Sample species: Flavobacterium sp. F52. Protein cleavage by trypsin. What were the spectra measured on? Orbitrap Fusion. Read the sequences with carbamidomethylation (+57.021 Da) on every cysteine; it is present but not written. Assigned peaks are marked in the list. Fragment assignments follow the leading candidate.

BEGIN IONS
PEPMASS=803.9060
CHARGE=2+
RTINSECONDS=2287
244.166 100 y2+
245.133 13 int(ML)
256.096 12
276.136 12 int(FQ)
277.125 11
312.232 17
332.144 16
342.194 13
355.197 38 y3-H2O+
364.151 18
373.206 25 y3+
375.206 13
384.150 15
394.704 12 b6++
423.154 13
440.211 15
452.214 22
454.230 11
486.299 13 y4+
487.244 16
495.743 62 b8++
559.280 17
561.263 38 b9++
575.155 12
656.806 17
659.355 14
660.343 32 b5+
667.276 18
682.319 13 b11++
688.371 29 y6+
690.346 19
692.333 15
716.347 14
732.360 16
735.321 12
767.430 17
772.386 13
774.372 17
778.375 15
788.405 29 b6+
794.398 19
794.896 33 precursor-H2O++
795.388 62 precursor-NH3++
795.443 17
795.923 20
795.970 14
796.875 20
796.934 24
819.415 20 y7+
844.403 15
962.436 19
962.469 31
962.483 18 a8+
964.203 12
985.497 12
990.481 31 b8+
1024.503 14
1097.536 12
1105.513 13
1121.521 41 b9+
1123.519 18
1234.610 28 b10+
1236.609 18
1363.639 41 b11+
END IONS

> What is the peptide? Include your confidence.
RNEIFQMAMLEPK, confident

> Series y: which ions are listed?
y2, y3, y4, y6 and y7.